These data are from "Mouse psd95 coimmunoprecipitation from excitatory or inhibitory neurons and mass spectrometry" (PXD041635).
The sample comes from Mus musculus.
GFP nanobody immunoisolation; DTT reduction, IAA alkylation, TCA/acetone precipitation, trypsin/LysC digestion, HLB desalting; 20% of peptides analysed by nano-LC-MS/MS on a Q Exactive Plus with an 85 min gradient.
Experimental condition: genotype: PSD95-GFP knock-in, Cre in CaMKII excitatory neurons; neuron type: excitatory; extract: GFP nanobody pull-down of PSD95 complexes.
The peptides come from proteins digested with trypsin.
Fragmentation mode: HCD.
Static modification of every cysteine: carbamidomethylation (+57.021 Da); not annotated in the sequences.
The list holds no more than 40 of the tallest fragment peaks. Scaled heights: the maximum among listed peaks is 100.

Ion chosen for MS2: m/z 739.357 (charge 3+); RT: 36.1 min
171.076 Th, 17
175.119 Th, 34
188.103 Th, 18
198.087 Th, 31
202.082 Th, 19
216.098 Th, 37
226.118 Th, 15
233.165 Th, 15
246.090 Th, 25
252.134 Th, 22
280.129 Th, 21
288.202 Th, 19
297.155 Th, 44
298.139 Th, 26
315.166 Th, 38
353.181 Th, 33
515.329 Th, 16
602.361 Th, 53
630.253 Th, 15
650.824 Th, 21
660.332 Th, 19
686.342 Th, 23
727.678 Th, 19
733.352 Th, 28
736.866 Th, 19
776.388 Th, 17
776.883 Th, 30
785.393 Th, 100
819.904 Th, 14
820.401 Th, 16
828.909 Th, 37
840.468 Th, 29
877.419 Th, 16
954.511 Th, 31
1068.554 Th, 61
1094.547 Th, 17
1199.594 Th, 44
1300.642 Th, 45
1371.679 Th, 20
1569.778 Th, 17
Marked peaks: y1 at 175.119 | a2 at 188.103 | b2-H2O at 198.087 | int NS at 202.082 | b2 at 216.098 | int MN at 246.090 | y2 at 288.202 | b3-H2O at 297.155 | b3-NH3 at 298.139 | b3 at 315.166 | y4 at 515.329 | y5 at 602.361 | b6-NH3 at 630.253 | y11++ at 650.824 | y12++ at 686.342 | prec-H2O+++ at 733.352 | y13++ at 736.866 | y14-H2O++ at 776.388 | y14-NH3++ at 776.883 | y14++ at 785.393 | y15-H2O++ at 819.904 | y15-NH3++ at 820.401 | y15++ at 828.909 | y7 at 840.468 | y16-NH3++ at 877.419 | y8 at 954.511 | y9 at 1068.554 | y10 at 1199.594 | y11 at 1300.642 | y12 at 1371.679 | y14 at 1569.778
Matches:
1. QSVMNSPTATMNNTHSNILR, probability 0.99
PTMs: none | Chemical formula: C89H150N30O32S2 | Bonds covered: 15 of 19 | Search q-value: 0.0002 | Source protein: Glutamate receptor ionotropic, NMDA 2B (Grin2b, Q01097) | Location: 881-900 | Measured neutral mass: 2215.049 Da | Order not shown by the fragments: Q1-S2, M4-N5, T14-H15, N17-I18